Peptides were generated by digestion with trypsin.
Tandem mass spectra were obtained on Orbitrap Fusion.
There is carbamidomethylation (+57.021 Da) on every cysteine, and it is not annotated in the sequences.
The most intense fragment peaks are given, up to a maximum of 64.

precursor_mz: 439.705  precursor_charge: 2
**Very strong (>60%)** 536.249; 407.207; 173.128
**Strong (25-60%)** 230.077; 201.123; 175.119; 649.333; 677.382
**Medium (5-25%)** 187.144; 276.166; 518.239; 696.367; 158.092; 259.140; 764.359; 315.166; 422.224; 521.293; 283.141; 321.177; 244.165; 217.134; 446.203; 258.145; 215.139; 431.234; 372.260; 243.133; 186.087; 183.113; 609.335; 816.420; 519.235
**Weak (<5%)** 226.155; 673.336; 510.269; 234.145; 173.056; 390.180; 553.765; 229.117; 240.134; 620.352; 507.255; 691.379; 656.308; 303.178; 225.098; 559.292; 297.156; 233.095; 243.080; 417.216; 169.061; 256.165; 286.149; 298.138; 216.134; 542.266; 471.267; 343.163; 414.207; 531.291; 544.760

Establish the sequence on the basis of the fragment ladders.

The precursor has m/z 439.705 and charge 2+, which gives a neutral mass of 877.395 Da.

y-ion series, C-terminus onward, starting at 19.018 (water plus a proton):
y1 175.119: +156.101 = R
y2 276.166: +101.047 = T
y3 407.207: +131.041 = M
y4 536.249: +129.042 = E
y5 649.333: +113.084 = L/I
y6 764.359: +115.026 = D
Mass difference, last y ion to MH+: 114.04 = perhaps N, or G + G

Beginning at a proton (1.007), read the b ions from the N-terminus:
b(n) 230.077: +229.070 = a gap that may be D + N (this step gives no order)
b(n) 343.163: +113.086 = L/I

These steps get as far as [114.04]DLEMTR, leaving the gaps open. Mass does not tell L from I, so L stands for either.

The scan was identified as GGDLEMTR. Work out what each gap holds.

114.04 = GG (calculated 114.043)
Total: 877.396 Da calculated, 877.395 Da from the precursor.

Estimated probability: 0.99
Marked peaks:
- y4, 536.25
- y3, 407.21
- b3, 230.08
- y1, 175.12
- y5, 649.33
- y2, 276.17
- y4-H2O, 518.24
- y1-NH3, 158.09
- y2-NH3, 259.14
- y6, 764.36
- a4, 315.17
- int(LE-CO), 215.14
- int(LE), 243.13
- int(GD), 173.06
- y3-NH3, 390.18
- int(DL), 229.12
- int(MT), 233.10
- b4, 343.16
Probable co-eluting peptide: SLGVVTSSK, 2+, precursor 439.25. Ions: b2 201.12, y2 234.15, b3 258.15, y3 321.18, y4 422.22, y5 521.29, y7 677.38